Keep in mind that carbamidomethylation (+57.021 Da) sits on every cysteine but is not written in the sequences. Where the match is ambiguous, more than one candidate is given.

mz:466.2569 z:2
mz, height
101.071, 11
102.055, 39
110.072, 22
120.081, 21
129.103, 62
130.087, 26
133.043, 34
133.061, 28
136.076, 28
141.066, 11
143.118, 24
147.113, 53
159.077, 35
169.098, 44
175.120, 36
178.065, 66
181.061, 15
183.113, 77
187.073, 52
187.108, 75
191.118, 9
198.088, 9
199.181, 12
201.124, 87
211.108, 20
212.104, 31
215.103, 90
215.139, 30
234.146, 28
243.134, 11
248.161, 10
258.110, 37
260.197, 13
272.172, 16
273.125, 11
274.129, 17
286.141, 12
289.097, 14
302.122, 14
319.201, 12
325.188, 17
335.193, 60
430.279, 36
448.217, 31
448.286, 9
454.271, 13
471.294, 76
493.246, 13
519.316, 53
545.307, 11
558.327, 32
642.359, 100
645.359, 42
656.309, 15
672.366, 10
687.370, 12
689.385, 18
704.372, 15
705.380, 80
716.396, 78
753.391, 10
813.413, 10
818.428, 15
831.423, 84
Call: LEQEIATK 0.90
Formula: C40H70N10O15; Calculated mass: 930.5022 Da; Mass error: -3.2 ppm; Intensity explained: 14%
Matched peaks:
y1: 147.113
y2: 248.161
y3: 319.201
y6: 689.385
y7: 818.428
b2: 243.134
y1-H2O: 129.103
y1-NH3: 130.087
a2: 215.139
immonium Q: 101.071
immonium E: 102.055
Probable second peptide in the scan: EVGEAITSK, charge 2, m/z 467.25; its peaks: y2 234.146, b3 286.141, y3 335.193, y5 519.316, y7 705.380

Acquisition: The sample comes from Bombyx mori. The digesting enzyme was trypsin. Instrument: Orbitrap Exploris 480, HCD.